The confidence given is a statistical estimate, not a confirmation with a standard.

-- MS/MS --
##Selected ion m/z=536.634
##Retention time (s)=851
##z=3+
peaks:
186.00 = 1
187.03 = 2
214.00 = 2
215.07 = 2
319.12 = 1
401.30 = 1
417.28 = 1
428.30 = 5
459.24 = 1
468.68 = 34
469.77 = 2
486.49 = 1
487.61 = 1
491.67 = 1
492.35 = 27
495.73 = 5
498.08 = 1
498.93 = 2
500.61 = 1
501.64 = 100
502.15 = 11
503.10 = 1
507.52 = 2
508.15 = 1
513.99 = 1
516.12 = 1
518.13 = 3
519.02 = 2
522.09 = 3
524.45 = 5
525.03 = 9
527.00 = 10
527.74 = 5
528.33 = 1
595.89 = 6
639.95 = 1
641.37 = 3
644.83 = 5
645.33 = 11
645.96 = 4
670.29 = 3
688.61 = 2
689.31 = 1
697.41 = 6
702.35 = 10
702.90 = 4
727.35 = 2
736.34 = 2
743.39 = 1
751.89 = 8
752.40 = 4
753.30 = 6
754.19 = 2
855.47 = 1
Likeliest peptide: TIDRLAGKPTHVNVS
P(correct): 99%
Formula: C69H118N22O22
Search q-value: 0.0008
Residues whose order the peaks leave open: T1-I2, D3-A6, G7-K8, P9-T10
Marked peaks: 753.30 is y7; 697.41 is y13++; 670.29 is b6; 428.30 is b8++; 527.00 is b10++; 595.89 is b11++; 645.33 is b12++; 702.35 is b13++; 468.68 is b13+++; 751.89 is b14++; 501.64 is b14+++; 754.19 is y7 iso1

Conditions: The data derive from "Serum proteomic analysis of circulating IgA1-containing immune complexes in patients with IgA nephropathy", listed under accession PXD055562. organism=Homo sapiens. The digesting enzyme was trypsin. The spectra were recorded on LTQ Orbitrap Velos. The fragment scans are low resolution (about ±0.5 m/z).